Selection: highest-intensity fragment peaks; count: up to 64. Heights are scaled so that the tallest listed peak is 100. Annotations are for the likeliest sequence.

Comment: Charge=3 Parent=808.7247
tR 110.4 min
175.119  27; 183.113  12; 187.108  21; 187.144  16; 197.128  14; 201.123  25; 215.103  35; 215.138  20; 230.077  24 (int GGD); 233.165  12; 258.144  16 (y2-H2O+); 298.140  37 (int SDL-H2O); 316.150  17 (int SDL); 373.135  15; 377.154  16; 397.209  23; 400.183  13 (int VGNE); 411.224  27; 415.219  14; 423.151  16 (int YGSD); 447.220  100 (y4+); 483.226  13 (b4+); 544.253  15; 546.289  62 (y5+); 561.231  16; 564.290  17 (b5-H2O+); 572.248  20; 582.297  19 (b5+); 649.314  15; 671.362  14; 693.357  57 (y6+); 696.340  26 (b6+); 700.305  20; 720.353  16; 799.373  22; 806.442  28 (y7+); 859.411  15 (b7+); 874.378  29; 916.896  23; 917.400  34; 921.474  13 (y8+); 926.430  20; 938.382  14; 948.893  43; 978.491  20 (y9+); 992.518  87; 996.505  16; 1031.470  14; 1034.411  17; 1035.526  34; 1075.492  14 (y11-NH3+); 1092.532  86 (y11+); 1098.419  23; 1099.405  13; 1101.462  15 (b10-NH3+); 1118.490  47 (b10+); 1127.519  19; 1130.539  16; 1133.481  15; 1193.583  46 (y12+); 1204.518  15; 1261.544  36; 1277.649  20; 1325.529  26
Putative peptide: SR[+0.9840]HTVNYGSDLTGGGDLFVGNEK (confidence 0.90); or SRHTVN[+0.9840]YGSDLTGGGDLFVGNEK (confidence 0.10)
The doubt is over which residue is modified.
PTMs: citrullination on R2; Chemical formula: C103H158N30O38; Error: +7.0 ppm; Matched intensity: 43%; Organism: Homo sapiens; Precursor neutral mass: 2423.152 Da

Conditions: The sample derives from Homo sapiens. Conditions of this sample: material: colon mucosa biopsy (sigmoid); clinical group: ulcerative colitis (non-inflamed tissue); method: nanoLC C18, Q Exactive Plus, positive DDA, label-free. How were the ions fragmented? By HCD.